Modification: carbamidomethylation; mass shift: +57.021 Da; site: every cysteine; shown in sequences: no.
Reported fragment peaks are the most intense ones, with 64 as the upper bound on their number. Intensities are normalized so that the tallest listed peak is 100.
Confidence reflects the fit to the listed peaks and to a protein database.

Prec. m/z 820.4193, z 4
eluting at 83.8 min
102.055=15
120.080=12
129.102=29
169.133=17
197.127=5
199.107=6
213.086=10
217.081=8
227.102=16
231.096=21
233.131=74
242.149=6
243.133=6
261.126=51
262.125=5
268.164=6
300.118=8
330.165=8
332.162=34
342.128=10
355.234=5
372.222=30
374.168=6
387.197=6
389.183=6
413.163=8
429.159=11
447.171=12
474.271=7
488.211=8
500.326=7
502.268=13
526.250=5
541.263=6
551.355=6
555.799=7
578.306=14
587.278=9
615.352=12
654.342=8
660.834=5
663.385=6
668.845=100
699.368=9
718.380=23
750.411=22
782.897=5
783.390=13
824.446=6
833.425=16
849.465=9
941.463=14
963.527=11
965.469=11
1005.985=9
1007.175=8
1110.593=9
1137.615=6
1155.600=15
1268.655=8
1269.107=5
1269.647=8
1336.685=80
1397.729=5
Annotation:
mz,ion
372.222,y3 +PQK
663.385,y5 +YK
750.411,y6 +S
963.527,y8 +NV
1110.593,y9 +F
555.799,y9++
1336.685,y11 +PE
668.845,y11++
718.380,y12++ +V
782.897,y13++ +E
833.425,y14++ +T
941.463,y16++ +SE
1005.985,y17++ +E
261.126,b2 +M(ox)L
332.162,b3 +A
389.183,b4 +G
502.268,b5 +L
615.352,b6 +L
1155.600,b11
578.306,b11++
1397.729,b13 +LE
699.368,b13++
129.102,y1-H2O
242.149,y4-NH3++
197.127,b2-CH4SO
268.164,b3-CH4SO
551.355,b6-CH4SO
233.131,a2
474.271,a5
199.107,internal-PE-CO
213.086,internal-PD
217.081,internal-ES
227.102,internal-PE
231.096,internal-ET
243.133,internal-LE
330.165,internal-LES
342.128,internal-PDE
355.234,internal-LAGL
374.168,internal-PEF
413.163,internal-PDEA
447.171,internal-ESET
488.211,internal-PEFN
526.250,internal-PDEAL
587.278,internal-PEFNV
102.055,Imm-E
120.080,Imm-F
Proposed sequence: M(ox)LAGLLKPDEALESETEVPEFNVSYKPQK - 99%
Theoretical neutral mass: 3277.6428 Da
Mass error: +1.6 ppm
Explained intensity: 84%
Protein match: ABC transporter E family member 2 (AXG93_242s1020, A0A176VNR2)
Residues: 393-421
Species: Marchantia polymorpha
Neutral mass: 3277.648 Da

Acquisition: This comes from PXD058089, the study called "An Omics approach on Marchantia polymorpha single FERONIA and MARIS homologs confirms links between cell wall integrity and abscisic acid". Sample origin: Marchantia polymorpha. Thalli with rhizoids ground, urea/DTT extraction, chloroform-methanol precipitation, trypsin digest; pooled library SCX StageTip fractionation; EASY-nLC 1200 C18 nanoLC, Q Exactive Plus, data-dependent Top15 HCD. The sample: run type: fraction series; material: thallus with rhizoids; pooled conditions: Tak-1, Tak-2, Mpfer-1, Mpmri-1; extract: strong cation exchange fractionation; fraction: SCX fraction 8. Digestion: trypsin. Tandem mass spectra were obtained on Q Exactive Plus by means of HCD fragmentation.